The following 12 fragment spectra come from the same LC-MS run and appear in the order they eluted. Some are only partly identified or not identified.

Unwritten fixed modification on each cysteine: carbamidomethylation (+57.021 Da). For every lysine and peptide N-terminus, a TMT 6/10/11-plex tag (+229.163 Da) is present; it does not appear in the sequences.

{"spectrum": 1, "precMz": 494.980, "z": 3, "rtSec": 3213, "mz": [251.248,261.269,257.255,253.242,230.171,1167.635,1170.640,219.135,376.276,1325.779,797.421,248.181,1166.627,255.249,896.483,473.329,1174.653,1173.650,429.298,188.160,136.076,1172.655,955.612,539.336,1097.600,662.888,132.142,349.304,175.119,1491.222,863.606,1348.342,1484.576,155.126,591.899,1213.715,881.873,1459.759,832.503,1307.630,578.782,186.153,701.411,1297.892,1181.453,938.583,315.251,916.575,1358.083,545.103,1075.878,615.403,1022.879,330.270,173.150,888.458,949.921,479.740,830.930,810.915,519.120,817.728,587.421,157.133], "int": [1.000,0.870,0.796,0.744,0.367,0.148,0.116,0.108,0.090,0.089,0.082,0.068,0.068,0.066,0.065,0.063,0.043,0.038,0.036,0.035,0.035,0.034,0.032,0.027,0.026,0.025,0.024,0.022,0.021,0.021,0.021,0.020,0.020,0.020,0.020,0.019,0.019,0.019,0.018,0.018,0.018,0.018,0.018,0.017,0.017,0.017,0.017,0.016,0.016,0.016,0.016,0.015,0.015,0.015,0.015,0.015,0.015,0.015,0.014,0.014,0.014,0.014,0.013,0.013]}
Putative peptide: KVGGGSYK
Confidence in the match: 0.90
Competing matches: none found
What each peak is:
230.171  cleaved tag
376.276  y1
797.421  y6
136.076  imm. Y
539.336  y2
587.421  b1

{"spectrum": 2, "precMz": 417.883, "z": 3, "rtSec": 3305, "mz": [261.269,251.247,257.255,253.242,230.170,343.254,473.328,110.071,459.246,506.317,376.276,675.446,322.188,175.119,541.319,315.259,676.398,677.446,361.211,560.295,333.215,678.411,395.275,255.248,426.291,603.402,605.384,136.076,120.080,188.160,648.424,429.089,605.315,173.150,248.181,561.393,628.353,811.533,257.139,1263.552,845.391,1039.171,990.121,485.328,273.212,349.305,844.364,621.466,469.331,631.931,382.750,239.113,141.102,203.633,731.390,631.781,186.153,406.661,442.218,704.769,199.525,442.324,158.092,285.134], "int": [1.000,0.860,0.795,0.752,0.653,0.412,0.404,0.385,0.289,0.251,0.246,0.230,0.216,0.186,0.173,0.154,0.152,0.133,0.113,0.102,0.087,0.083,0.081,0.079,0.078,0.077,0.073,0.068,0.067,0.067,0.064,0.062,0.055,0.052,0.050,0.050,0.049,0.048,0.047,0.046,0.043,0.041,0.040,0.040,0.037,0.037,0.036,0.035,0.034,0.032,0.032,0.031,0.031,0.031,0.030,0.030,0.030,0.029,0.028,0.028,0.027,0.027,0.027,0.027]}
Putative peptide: LM[+15.9949]DSTHFR
Confidence in the match: 0.99
Competing matches: none found
What each peak is:
230.170  cleaved tag
343.254  b1
110.071  imm. H
459.246  y3
322.188  y2
175.119  y1
541.319  b3-CH4SO
315.259  a1
560.295  y4
426.291  b2-CH4SO
120.080  imm. F
605.315  b3
628.353  b4-CH4SO
845.391  y7-CH4SO
442.218  y3-NH3
158.092  y1-NH3

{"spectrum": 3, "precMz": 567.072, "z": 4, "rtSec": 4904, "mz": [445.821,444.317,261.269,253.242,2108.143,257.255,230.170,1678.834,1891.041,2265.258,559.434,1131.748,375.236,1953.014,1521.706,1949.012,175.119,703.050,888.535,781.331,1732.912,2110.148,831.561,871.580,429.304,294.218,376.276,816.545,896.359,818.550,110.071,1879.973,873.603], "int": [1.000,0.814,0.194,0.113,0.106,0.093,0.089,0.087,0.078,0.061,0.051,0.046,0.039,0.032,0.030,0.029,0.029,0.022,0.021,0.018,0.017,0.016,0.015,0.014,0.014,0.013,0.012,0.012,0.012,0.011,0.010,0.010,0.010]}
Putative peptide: KPNTIKDCMDVTR
Confidence in the match: 0.90
Competing matches: none found
What each peak is:
230.170  cleaved tag
1678.834  y12
1891.041  b10
2265.258  parent
559.434  a1
375.236  y3
175.119  y1
781.331  y6
294.218  b1++
896.359  y7

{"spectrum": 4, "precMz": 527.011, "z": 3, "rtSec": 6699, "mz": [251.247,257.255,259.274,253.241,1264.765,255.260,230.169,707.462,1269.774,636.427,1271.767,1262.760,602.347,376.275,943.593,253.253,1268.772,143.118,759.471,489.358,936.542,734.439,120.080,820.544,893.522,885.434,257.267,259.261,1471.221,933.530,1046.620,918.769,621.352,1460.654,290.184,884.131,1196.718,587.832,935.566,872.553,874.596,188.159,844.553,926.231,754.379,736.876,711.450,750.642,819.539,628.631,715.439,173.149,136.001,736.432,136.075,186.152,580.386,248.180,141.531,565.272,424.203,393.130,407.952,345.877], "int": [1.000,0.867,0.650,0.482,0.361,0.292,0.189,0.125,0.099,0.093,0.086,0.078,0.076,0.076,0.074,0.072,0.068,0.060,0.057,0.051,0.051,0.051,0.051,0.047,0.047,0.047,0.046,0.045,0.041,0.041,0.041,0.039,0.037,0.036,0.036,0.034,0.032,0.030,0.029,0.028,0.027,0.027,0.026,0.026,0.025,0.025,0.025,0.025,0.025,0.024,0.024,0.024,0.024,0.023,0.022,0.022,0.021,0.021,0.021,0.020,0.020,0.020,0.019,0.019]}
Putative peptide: GKDIAFLK
Confidence in the match: 0.90
Competing matches: none found
What each peak is:
230.169  cleaved tag
707.462  y4
636.427  y3
376.275  y1
943.593  b5
759.471  b3
489.358  y2
120.080  imm. F
820.544  y5
935.566  y6
872.553  b4

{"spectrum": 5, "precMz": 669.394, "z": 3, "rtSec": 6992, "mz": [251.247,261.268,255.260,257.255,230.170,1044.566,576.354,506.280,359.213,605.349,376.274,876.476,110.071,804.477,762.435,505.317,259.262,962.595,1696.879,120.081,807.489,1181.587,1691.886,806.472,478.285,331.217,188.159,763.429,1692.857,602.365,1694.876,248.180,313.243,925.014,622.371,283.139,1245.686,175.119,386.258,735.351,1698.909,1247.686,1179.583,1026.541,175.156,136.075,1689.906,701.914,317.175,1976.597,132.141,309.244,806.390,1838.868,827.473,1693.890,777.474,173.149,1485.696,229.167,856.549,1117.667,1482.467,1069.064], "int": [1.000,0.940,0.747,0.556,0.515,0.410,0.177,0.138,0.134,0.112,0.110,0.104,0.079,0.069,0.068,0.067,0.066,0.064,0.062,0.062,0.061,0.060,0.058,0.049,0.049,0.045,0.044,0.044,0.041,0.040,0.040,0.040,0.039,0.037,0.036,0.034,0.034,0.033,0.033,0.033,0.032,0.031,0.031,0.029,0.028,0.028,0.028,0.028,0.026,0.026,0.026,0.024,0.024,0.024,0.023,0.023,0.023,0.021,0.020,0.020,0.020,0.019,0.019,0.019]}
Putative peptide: EFVKPANWAEK
Confidence in the match: 0.99
Competing matches: none found
What each peak is:
230.170  cleaved tag
1044.566  y7
576.354  y3
506.280  b2
359.213  b1
605.349  b3
376.274  y1
876.476  y5
762.435  y4
505.317  y2
120.081  imm. F
478.285  a2
331.217  a1
283.139  int PAN

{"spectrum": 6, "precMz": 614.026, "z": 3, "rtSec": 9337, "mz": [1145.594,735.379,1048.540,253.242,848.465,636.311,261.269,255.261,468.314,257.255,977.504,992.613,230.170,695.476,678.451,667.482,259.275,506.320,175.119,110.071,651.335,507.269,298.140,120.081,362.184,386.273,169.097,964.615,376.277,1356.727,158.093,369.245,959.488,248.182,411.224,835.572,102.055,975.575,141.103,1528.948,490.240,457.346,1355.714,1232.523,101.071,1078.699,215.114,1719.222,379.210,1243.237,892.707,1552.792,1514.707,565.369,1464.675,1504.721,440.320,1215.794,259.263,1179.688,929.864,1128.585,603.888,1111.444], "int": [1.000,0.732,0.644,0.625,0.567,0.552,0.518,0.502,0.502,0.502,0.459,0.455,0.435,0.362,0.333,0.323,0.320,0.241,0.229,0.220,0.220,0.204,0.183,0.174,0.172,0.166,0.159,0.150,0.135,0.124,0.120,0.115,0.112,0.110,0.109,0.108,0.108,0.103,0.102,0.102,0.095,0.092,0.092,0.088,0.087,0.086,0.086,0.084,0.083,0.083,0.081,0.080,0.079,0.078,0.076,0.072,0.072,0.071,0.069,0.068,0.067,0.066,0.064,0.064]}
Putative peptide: RVPLPAELVEQFGR
Confidence in the match: 0.99
Competing matches: none found
What each peak is:
1145.594  y10
735.379  y6
1048.540  y9
848.465  y7
636.311  y5
468.314  b2-NH3
977.504  y8
992.613  b7
230.170  cleaved tag
695.476  b4
678.451  b4-NH3
667.482  a4
175.119  y1
507.269  y4
298.140  int PAE
120.081  imm. F
362.184  y3-NH3
386.273  b1
169.097  int PA
964.615  a7
1356.727  y12 isotope
158.093  y1-NH3
959.488  y8-H2O
411.224  int LPAE
102.055  imm. E
975.575  b7-NH3
141.103  int PA-CO
490.240  y4-NH3
457.346  a2
1355.714  y12
101.071  imm. Q
215.114  y2-NH3
379.210  y3
565.369  b3-NH3
1128.585  y10-NH3

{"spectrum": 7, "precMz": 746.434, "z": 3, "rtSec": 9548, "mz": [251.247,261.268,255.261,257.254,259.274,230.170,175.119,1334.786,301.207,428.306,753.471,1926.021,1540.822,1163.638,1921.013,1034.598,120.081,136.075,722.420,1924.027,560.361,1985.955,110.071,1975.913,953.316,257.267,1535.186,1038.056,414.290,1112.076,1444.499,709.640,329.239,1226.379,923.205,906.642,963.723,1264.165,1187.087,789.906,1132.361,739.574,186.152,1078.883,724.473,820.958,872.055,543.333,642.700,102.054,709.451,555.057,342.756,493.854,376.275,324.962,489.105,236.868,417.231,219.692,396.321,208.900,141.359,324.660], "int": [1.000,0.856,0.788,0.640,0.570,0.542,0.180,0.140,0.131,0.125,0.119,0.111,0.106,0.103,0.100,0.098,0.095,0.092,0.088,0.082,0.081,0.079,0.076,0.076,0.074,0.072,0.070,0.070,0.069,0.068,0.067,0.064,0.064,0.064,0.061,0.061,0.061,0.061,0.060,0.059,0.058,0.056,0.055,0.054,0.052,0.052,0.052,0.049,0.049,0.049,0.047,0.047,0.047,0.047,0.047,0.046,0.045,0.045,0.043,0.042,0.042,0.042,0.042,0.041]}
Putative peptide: AIESSKENVVAYLISR
Confidence in the match: 0.90
Competing matches: none found
What each peak is:
230.170  cleaved tag
175.119  y1
301.207  b1
1163.638  y10
1034.598  y9
136.075  imm. Y
722.420  y6
414.290  b2
543.333  b3
102.054  imm. E

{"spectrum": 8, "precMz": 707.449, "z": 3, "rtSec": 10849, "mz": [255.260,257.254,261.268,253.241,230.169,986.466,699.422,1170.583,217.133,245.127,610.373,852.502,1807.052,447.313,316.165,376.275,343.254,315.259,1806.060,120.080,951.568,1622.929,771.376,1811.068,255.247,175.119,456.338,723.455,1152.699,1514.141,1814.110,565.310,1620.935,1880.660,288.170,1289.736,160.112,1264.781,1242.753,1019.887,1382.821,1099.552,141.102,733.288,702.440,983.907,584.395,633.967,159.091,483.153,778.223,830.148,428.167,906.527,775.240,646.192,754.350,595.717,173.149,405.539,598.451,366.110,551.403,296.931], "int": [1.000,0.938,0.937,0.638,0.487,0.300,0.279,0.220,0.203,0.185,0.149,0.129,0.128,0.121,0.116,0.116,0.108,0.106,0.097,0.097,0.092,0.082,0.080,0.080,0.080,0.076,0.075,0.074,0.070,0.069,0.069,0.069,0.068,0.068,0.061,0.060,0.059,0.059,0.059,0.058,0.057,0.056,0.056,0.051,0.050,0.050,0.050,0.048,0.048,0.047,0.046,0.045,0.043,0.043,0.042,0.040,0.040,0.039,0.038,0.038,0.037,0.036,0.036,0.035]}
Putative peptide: ILQDLKVELYAK
Confidence in the match: 0.90
Competing matches: none found
What each peak is:
230.169  cleaved tag
699.422  b4
610.373  y3
852.502  y5
447.313  y2
376.275  y1
343.254  b1
315.259  a1
951.568  y6
456.338  b2
723.455  y4
584.395  b3

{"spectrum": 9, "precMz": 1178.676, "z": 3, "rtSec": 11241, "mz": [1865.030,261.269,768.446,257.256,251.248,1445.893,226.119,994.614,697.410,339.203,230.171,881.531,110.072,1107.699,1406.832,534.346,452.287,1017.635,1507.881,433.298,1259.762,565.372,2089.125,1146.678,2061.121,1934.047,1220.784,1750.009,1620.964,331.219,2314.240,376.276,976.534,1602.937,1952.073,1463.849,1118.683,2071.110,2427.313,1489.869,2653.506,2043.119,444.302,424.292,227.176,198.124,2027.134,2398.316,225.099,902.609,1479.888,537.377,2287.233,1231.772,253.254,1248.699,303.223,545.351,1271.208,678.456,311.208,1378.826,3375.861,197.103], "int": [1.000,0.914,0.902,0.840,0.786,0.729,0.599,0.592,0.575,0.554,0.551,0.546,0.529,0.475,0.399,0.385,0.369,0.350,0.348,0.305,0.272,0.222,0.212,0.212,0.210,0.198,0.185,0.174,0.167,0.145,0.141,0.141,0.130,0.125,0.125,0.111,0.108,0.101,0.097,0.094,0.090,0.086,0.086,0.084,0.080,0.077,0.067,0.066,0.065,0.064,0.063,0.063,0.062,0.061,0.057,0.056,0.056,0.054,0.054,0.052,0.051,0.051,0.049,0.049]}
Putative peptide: TITKDELFTIEDSHPQIILIAYTGK
Confidence in the match: 0.99
Competing matches: none found
What each peak is:
1865.030  b12
768.446  y5
1445.893  y11
226.119  int PQ
994.614  y7
697.410  y4
339.203  int PQI
230.171  cleaved tag
881.531  y6
110.072  imm. H
1107.699  y8
1406.832  b8
534.346  y3
452.287  int PQII
1017.635  b5
1507.881  b9
433.298  y2
1259.762  b7
565.372  int PQIIL
2089.125  b14
1146.678  b6
2061.121  a14
1934.047  b13-H2O
1220.784  y9
1750.009  b11
1620.964  b10
331.219  b1
2314.240  b16
376.276  y1
976.534  b13++
1952.073  b13
1118.683  a6
2071.110  b14-H2O
2427.313  b17
1489.869  b9-H2O
2653.506  b19
444.302  b2
227.176  int II
198.124  int PQ-CO
2027.134  y16
225.099  int SH
902.609  b4
1479.888  a9
1231.772  a7
303.223  a1
545.351  b3
678.456  int PQIILI
197.103  int SH-CO

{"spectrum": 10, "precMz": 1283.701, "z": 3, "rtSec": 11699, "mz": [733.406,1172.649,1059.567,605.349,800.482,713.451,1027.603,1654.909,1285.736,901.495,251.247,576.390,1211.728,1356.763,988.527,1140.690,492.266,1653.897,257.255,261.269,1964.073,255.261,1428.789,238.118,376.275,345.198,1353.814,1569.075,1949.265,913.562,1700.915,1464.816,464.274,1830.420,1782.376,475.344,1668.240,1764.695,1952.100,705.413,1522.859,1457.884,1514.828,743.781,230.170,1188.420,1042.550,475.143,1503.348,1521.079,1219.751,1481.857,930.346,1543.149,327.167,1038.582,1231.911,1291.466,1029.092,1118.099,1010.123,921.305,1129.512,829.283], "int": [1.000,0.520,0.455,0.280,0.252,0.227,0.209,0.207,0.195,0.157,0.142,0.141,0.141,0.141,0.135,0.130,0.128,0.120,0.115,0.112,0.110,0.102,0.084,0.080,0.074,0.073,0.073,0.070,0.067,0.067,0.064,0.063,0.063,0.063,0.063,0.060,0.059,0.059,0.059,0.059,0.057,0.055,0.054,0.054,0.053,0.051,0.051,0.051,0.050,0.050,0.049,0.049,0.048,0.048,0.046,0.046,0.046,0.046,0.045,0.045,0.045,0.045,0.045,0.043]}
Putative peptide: DFIQPASALIAASNAANPTIGDQAAALNLSHTVK
Confidence in the match: 0.99
Competing matches: none found
What each peak is:
733.406  b4
1172.649  b9
1059.567  b8
605.349  b3
800.482  y5
713.451  y4
1027.603  y7
1654.909  y14 isotope
1285.736  b10
901.495  b6
576.390  y3
1211.728  y9
1356.763  b11
988.527  b7
1140.690  y8
492.266  b2
1653.897  y14
376.275  y1
345.198  b1
1353.814  y11
913.562  y6
1464.816  y12-NH3
464.274  a2
475.344  y2
705.413  a4
1514.828  b13
230.170  cleaved tag
1042.550  b8-NH3
1481.857  y12
327.167  int PASA

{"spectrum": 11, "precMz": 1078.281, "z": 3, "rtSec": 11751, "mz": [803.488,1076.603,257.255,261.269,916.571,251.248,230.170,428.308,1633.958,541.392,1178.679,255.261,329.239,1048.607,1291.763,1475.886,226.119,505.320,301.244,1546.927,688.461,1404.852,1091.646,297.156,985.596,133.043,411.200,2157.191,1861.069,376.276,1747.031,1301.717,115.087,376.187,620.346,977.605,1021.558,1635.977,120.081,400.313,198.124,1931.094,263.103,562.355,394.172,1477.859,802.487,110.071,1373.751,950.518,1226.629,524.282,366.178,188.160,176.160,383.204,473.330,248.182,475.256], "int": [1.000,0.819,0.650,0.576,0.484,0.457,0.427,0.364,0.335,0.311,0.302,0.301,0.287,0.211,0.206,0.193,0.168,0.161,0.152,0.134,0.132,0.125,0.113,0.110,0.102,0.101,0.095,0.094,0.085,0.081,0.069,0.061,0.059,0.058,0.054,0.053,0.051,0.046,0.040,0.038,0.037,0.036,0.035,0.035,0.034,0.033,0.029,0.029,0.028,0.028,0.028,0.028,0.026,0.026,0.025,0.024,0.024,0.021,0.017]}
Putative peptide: VVIFDLCPQANISAALLSNKDEK
Confidence in the match: 0.99
Competing matches: none found
What each peak is:
803.488  b5
1076.603  b7
916.571  b6
230.170  cleaved tag
428.308  b2
1633.958  y11
541.392  b3
1178.679  y6
329.239  b1
1048.607  a7
1291.763  y7
1475.886  y9
226.119  int PQ
505.320  y2
301.244  a1
1546.927  y10
688.461  b4
1404.852  y8
1091.646  y5
297.156  int PQA
133.043  imm. C(cam)
411.200  int PQAN
1861.069  y13
376.276  y1
1747.031  y12
1301.717  b9
376.187  int IFD
620.346  y3
977.605  y4
120.081  imm. F
400.313  a2
198.124  int PQ-CO
263.103  int FD
524.282  int PQANI
475.256  int VIFD

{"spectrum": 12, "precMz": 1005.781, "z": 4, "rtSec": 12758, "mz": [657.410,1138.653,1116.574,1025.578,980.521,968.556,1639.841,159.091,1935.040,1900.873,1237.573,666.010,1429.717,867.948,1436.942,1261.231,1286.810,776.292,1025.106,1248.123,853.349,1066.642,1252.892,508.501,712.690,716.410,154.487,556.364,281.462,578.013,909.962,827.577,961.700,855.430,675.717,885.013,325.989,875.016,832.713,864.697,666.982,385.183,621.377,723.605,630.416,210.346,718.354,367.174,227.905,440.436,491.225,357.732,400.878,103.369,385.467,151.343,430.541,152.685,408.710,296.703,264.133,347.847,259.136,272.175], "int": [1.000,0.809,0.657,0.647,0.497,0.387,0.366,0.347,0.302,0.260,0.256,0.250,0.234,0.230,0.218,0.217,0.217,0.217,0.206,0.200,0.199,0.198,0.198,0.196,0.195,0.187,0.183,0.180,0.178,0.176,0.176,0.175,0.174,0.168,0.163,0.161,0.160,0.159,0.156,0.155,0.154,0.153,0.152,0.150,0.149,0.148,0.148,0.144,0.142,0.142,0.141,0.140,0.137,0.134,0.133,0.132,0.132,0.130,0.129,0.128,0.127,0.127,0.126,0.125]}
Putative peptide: VVQTPVDGIQTPTWILAADGADIQNAHASLSEIGFR
Confidence in the match: 0.60
Competing matches: none found
What each peak is:
657.410  b4
1138.653  b9
1116.574  y10
1025.578  b8
968.556  b7
159.091  imm. W
1429.717  y13
556.364  b3
385.183  int PTW
367.174  int AHAS

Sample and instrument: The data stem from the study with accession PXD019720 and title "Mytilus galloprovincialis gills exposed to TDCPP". Source species: Mytilus galloprovincialis. Mediterranean mussels were exposed for 7 and 28 days to seawater (control), an acetone solvent control, or 10 µg/L of the flame retardant TDCPP, and their gill proteomes were compared. Gill protein pools from the six treatments were labelled with TMT 6-plex, with one pool per treatment in each of three multiplexed experiments. Each experiment was split into eight high-pH reversed-phase fractions. The sample: run type: fraction series; material: gills; mixed conditions: control, solvent control (acetone) and TDCPP 10 µg/L at 7 and 28 days; extract: high pH reversed-phase peptide fraction; fraction: fraction 7. The proteins had been digested by trypsin. MS used: LTQ Orbitrap Elite.